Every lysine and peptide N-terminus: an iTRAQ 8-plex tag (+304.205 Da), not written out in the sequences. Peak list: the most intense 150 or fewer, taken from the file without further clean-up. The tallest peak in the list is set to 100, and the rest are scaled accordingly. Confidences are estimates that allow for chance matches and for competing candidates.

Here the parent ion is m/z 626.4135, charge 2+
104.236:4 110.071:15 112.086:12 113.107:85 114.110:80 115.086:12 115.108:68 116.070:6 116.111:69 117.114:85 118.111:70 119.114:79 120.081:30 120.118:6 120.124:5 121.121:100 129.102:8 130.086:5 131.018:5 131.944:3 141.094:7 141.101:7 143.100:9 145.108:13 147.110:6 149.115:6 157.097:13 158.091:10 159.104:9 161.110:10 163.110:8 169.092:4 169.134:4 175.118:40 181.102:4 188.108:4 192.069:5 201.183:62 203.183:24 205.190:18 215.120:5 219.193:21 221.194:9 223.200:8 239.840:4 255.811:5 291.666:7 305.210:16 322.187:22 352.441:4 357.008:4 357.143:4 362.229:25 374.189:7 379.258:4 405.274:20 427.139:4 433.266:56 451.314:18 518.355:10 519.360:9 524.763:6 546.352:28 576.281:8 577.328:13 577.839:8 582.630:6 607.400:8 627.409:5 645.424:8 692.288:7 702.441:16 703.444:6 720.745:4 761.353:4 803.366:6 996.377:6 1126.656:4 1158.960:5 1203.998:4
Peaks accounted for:
* 451.314 = y1
* 607.400 = y3
* 362.229 = b1
* 433.266 = b2
* 546.352 = b3
* 645.424 = b4
* 702.441 = b5
* 405.274 = a2
* 518.355 = a3
* 305.210 = intact tag
* 113.107 = tag reporter
* 114.110 = tag reporter
* 115.108 = tag reporter
* 116.111 = tag reporter
* 117.114 = tag reporter
* 118.111 = tag reporter
* 119.114 = tag reporter
* 120.118 = tag reporter
* 121.121 = tag reporter
* 703.444 = b5 13C
Likeliest peptide: GAIVGVK (98%)
Mods: only the fixed ones
Error: -3.8 ppm
Explained intensity: 60%
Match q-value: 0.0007
Protein: 60S ribosomal protein L3 (PHATR_13361, B5Y405)
Position in protein: 326-332
Protein's organism: Phaeodactylum tricornutum
Precursor neutral mass: 1250.812 Da

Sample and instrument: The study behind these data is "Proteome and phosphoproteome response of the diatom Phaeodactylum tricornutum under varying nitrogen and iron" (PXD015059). Sample organism: Phaeodactylum tricornutum. Experimental condition: material: cells. The proteins were cleaved with trypsin. The experiment used LTQ Orbitrap Velos as its mass spectrometer.